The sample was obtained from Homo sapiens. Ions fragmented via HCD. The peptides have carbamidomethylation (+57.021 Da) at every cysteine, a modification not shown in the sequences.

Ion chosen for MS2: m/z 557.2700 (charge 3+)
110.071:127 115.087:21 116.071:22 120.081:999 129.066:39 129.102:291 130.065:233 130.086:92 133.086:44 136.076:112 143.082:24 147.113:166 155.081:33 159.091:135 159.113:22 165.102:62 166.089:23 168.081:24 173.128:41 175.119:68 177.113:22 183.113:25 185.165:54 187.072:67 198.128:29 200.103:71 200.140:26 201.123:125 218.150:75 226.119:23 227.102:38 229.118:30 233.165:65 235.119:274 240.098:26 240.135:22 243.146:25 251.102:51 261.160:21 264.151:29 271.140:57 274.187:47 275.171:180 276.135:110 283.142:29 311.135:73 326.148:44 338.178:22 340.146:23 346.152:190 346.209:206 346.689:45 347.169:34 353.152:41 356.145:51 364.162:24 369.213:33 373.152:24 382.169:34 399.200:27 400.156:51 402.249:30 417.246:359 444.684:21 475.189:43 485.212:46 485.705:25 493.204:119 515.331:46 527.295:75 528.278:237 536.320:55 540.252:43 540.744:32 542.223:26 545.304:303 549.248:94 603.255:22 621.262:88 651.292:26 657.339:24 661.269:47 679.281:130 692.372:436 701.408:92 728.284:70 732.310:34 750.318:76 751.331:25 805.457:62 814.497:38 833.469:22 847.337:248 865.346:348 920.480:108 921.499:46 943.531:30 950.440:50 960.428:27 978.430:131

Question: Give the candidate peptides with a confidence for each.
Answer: HPEEWADLFQAAGAK (prob. 0.99)

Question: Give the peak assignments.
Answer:
120.081 F immonium
692.372 y7
417.246 y5
865.346 b7
545.304 y6
129.102 y1-H2O
235.119 b2
847.337 b7-H2O
528.278 y6-NH3
346.209 y4
346.152 b3-H2O
275.171 y3
147.113 y1
159.091 W immonium
978.430 b8
679.281 b5
110.071 H immonium
201.123 y2-NH3
493.204 b4
276.135 int. FQ
920.480 y9
130.086 y1-NH3
750.318 b6
218.150 y2
200.103 int. QA
728.284 int. PEEWAD
187.072 int. AD
233.165 int. LF-CO
805.457 y8
271.140 int. QAA
356.145 int. PEE
950.440 a8
661.269 b5-H2O
346.689 y7++
475.189 b4-H2O
129.066 int. AG
227.102 int. PE
347.169 int. FQA
732.310 b6-H2O
229.118 int. DL
960.428 b8-H2O
542.223 int. PEEW
651.292 a5
200.140 y2-H2O
143.082 int. AA
373.152 int. WAD
364.162 b3
340.146 b5++
338.178 y7-NH3++
115.087 int. AA-CO
261.160 int. LF

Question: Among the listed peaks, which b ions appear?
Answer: b2, b3, b4, b5, b6, b7 and b8.